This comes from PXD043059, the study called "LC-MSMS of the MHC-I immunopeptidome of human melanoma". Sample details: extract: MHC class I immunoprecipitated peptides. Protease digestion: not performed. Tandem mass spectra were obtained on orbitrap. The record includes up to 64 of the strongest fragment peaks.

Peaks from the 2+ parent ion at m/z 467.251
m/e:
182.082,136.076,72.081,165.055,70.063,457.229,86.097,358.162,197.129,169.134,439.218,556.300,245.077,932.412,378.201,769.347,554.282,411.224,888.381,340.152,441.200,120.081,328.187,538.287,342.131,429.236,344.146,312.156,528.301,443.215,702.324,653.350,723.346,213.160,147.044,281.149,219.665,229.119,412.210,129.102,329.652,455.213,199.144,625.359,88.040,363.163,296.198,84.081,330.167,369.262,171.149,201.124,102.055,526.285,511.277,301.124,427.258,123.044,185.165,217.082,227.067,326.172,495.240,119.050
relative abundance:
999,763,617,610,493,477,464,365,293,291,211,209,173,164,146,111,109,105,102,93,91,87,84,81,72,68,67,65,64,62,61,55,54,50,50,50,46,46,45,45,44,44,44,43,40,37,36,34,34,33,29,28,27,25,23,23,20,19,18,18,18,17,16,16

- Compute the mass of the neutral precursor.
  In daltons, 932.487, from (m/z − 1.00728) × 2.

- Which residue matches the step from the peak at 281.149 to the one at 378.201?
  The gap is 97.052, which matches proline (P), residue mass 97.053.

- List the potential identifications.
    EDIVVPVY [very high, 99%]

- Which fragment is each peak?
  V immonium = 72.08, L/I immonium = 86.10, D immonium = 88.04, a1 = 102.06, Y immonium = 136.08, internal VP-CO = 169.13, internal VV-CO = 171.15, y1 = 182.08, internal IV-CO = 185.17, internal VP = 197.13, internal VV = 199.14, internal DI-CO = 201.12, internal IV = 213.16, a2 = 217.08, b2-H2O = 227.07, internal DI = 229.12, b2 = 245.08, y2 = 281.15, internal VVP = 296.20, internal DIV = 328.19, a3 = 330.17, b3-H2O = 340.15, b3 = 358.16, y3 = 378.20, internal DIVV = 427.26, a4 = 429.24, b4-H2O = 439.22, b4 = 457.23, a5 = 528.30, b5-H2O = 538.29, b5 = 556.30, a6 = 625.36, b6 = 653.35